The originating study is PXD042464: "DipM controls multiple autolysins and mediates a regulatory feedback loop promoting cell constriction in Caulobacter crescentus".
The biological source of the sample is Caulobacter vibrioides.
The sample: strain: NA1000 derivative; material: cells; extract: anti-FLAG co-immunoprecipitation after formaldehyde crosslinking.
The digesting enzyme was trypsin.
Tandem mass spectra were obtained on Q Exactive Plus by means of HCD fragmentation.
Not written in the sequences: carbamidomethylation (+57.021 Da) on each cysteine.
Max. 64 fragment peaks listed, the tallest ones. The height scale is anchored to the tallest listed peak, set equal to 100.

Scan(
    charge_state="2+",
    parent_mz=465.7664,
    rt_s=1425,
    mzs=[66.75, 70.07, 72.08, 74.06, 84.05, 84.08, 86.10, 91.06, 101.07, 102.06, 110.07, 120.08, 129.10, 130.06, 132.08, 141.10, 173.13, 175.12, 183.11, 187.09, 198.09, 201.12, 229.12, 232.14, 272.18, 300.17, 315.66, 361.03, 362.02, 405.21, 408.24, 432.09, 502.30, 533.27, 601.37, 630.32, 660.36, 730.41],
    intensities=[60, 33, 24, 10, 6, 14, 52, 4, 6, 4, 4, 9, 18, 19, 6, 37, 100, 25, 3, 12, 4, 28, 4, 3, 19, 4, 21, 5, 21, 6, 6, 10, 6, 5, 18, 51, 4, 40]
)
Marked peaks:
72.08,imm(V)
74.06,a1
84.05,imm(E-H2O)
102.06,imm(E)
173.13,a2
175.12,y1
183.11,b2-H2O
201.12,b2
502.30,y4
601.37,y5
730.41,y6
Proposed peptide: TVEVEVVR
Estimated confidence: 99%
Next best: none close
Formula: C40H71N11O14
Precursor error: +0.1 ppm
Explained intensity: 38%
Bond coverage: 4 of 7
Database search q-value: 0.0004
From protein: Methyltransferase (CCNA_01056, A0A0H3C6D5)
Location: 316-323
Species: Caulobacter vibrioides
Observed mass: 929.518 Da
Residues the ladder does not order: T1-V2, E5-V7